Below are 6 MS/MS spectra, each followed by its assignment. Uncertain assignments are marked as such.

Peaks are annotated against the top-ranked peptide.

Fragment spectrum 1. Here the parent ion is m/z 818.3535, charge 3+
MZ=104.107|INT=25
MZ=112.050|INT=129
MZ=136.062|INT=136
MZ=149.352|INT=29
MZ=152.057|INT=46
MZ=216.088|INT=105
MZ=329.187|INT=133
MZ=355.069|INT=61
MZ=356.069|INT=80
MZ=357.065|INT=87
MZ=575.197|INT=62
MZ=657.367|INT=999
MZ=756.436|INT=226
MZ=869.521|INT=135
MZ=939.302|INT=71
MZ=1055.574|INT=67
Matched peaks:
y6	657.367
y6 2+	329.187
y7	756.436
y8	869.521
y10	1055.574
b8	939.302
Best match: EN[+0.9840]GS[+79.9663]QENVDQDTDALVPQTGVR
How sure: tentative, 45%
Also possible: ENGS[+79.9663]QEN[+0.9840]VDQDTDALVPQTGVR (speculative, 10%)

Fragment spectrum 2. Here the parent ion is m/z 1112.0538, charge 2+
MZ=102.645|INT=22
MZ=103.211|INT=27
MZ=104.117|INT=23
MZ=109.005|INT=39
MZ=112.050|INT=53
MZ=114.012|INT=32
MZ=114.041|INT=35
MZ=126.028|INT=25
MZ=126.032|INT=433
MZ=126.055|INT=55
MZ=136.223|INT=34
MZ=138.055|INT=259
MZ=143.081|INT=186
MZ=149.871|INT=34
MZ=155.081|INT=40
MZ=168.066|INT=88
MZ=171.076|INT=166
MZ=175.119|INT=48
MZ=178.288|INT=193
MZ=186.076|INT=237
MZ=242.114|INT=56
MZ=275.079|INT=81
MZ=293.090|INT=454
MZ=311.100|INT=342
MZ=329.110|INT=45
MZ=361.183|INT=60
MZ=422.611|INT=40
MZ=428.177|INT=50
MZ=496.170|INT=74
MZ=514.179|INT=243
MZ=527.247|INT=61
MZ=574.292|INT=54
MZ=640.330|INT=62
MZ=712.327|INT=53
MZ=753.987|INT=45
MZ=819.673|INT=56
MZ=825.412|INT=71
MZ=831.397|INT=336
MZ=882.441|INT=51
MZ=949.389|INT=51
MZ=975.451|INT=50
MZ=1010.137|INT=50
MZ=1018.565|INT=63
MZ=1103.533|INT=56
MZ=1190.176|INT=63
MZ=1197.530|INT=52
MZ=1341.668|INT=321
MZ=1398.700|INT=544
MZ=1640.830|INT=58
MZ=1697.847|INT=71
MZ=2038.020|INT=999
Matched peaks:
y1	175.119
y3	361.183
y14	1341.668
y15	1398.700
y17	1640.830
y18	1697.847
y22	2038.020
b8	712.327
b9	825.412
p-NH3 2+	1103.533
internal P[+15.9949]GA	242.114
internal P[+15.9949]GAVGE	527.247
Best match: GQP[+15.9949]GAVGEIGP[+15.9949]P[+15.9949]GLAGASGLQGER
How sure: speculative, 35%

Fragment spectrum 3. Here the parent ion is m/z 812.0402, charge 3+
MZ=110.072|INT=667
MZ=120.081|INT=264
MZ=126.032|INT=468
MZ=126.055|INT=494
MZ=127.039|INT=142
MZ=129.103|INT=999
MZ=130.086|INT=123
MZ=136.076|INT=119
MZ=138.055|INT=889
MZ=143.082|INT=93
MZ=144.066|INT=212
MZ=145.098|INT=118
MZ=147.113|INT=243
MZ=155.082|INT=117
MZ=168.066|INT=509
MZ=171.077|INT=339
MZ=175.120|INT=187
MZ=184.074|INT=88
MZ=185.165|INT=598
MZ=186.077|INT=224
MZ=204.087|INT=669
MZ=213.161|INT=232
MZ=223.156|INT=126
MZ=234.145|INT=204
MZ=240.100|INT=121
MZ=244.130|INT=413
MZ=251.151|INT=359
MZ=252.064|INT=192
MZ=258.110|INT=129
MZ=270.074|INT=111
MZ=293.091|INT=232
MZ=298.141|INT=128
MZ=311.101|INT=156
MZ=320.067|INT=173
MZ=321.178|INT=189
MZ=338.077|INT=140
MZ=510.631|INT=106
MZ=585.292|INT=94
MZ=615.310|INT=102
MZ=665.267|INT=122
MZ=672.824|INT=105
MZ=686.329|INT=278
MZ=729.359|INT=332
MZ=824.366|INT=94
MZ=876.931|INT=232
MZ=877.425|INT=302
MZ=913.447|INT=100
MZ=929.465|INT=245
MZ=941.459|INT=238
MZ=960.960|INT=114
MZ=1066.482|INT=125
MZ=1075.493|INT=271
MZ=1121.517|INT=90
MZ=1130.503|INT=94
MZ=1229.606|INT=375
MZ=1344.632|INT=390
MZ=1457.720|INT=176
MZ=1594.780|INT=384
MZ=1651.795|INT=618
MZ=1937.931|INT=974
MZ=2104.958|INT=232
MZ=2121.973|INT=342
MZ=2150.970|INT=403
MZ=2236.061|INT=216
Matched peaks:
y1	147.113
y2	234.145
y3	321.178
y6	686.329
y8	929.465
y11	1229.606
y11 2+	615.310
y12	1344.632
y12 2+	672.824
y13	1457.720
y13 2+	729.359
y14	1594.780
y15	1651.795
y16 2+	876.931
y19	1937.931
b2	213.161
y1-H2O	129.103
y1-NH3	130.086
y19-NH3 2+	960.960
y21-H3PO4	2121.973
b10-H3PO4	877.425
a2	185.165
internal HI-CO	223.156
internal HI	251.151
H immonium	110.072
Best match: VLS[+79.9663]DGGATGHIDNSVSRPMHSSK picked at isotope +2
How sure: firm, 99%
Modifications: phosphorylation on S3; Elemental formula: C96H159N32O38PS; Protein's organism: Exaiptasia diaphana; Order not shown by the fragments: V1-L2, S3-D4, G5-A7, N13-V15, S16-R17, P18-H20

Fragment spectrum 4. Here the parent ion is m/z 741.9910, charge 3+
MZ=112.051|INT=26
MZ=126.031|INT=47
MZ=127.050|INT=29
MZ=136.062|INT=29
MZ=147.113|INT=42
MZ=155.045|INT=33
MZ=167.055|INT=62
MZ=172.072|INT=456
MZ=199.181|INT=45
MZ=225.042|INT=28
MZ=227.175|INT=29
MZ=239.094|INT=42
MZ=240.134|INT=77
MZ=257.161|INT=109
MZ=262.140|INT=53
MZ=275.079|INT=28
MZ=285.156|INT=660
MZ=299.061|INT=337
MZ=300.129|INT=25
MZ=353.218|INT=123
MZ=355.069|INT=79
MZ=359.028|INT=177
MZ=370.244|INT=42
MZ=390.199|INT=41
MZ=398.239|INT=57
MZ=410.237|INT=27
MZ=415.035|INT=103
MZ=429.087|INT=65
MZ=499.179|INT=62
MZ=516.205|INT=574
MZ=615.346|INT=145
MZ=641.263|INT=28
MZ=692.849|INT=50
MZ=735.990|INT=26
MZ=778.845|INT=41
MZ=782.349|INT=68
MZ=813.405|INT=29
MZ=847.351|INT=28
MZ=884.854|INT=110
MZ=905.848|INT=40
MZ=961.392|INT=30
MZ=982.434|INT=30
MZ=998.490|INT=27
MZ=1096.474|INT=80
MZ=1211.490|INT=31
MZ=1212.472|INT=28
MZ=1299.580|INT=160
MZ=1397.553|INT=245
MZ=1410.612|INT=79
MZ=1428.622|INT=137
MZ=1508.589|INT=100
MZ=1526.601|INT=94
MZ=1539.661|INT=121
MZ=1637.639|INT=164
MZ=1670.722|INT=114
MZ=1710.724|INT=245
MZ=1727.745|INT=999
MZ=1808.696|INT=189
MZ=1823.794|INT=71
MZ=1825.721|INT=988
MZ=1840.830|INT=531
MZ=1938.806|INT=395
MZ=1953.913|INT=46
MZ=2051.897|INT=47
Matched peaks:
y1	147.113
y2	262.140
y3	390.199
y5	615.346
y6	782.349
y9	1096.474
y10	1211.490
y12	1397.553
y13	1526.601
y15 2+	884.854
y16	1825.721
y17	1938.806
y18	2051.897
b2	172.072
b3	285.156
b4	398.239
y7-H3PO4	813.405
y9-H3PO4	998.490
y12-H3PO4	1299.580
y13-H3PO4	1428.622
y13-H2O	1508.589
y14-NH3	1637.639
y14-H3PO4 2+	778.845
y15-H3PO4	1670.722
y16-H3PO4	1727.745
y16-NH3	1808.696
y17-H3PO4	1840.830
y17-NH3 2+	961.392
y18-H3PO4	1953.913
b2-NH3	155.045
a3	257.161
a4	370.244
internal LL-CO	199.181
internal LL	227.175
internal GNQ	300.129
Best match: GNLLGNQEGEDNAES[+79.9663]PKQDK picked at isotope +1
How sure: firm, 99%
Modifications: phosphorylation on S15; Elemental formula: C86H140N27O40P; Protein's organism: Exaiptasia diaphana; Order not shown by the fragments: G1-N2, N6-Q7, G9-E10, N12-E14, P16-K17

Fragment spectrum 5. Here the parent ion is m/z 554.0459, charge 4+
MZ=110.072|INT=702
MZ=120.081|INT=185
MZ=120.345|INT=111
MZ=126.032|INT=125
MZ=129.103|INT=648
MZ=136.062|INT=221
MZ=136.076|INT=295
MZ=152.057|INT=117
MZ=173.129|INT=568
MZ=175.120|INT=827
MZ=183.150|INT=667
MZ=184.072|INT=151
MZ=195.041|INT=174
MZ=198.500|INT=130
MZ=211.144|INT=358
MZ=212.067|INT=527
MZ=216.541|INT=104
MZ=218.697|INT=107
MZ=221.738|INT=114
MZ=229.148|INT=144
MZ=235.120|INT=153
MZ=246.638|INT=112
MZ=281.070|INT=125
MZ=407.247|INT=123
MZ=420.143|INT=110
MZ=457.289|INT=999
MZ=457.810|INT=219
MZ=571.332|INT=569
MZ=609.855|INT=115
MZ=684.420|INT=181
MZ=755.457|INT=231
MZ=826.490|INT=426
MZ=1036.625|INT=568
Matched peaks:
y1	175.120
y4	457.289
y4 2+	229.148
y5	571.332
y6	684.420
y7	755.457
y8	826.490
y10	1036.625
b2-NH3	212.067
internal PL-CO	183.150
internal PL	211.144
internal PH	235.120
H immonium	110.072
Best match: NNNENPHEKVPLAALNPGKR picked at isotope +1
How sure: good, 90%
Modifications: none; Elemental formula: C94H154N32O30; Order not shown by the fragments: N1-V10, P11-L12, P17-K19

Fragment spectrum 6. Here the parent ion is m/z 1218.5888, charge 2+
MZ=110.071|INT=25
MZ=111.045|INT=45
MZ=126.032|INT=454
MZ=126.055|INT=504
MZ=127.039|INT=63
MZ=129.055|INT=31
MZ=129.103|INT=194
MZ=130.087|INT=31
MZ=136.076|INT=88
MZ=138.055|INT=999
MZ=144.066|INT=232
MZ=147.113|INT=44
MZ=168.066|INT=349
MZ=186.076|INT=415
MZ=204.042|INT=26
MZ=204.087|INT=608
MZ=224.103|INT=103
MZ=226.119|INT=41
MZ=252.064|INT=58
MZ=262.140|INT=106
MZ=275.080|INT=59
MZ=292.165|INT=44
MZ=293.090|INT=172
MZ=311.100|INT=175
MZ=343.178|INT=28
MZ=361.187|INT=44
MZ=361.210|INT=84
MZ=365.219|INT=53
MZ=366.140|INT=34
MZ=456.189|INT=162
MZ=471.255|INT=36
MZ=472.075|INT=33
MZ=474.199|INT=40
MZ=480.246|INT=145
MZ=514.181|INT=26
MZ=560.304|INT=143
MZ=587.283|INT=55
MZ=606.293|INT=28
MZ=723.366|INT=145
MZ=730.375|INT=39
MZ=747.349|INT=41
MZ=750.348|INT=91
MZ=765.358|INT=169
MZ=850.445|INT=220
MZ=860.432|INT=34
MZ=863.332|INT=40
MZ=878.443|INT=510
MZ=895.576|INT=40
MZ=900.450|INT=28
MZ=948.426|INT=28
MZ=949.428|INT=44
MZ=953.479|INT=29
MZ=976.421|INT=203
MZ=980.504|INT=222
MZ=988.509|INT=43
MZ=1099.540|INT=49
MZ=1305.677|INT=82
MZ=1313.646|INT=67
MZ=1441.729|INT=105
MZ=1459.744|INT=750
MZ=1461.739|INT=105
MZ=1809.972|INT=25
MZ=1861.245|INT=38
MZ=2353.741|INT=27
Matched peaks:
y1	147.113
y2	262.140
y3	361.210
y5	560.304
y6	723.366
y9	980.504
y12	1305.677
y14	1459.744
y14 2+	730.375
b2	292.165
b7	863.332
b8	976.421
y1-H2O	129.103
y1-NH3	130.087
y4-H2O	471.255
y14-H2O	1441.729
b3-H2O	361.187
b7-H3PO4	765.358
b8-H3PO4	878.443
a8	948.426
internal IPGP	365.219
internal PGPLD	480.246
Y immonium	136.076
a8 M+1	949.428
Best match: KYSGPS[+79.9663]YIPGPLDGSLYAQVDK picked at isotope +1
How sure: tentative, 45%
Also possible: KYS[+79.9663]GPSYIPGPLDGSLYAQVDK picked at isotope +1 (tentative, 45%)

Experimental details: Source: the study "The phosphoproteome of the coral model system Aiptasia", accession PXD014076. Sample organism: Exaiptasia diaphana. The protease here was trypsin. The software merged each recognised isotope cluster into one peak at charge 1.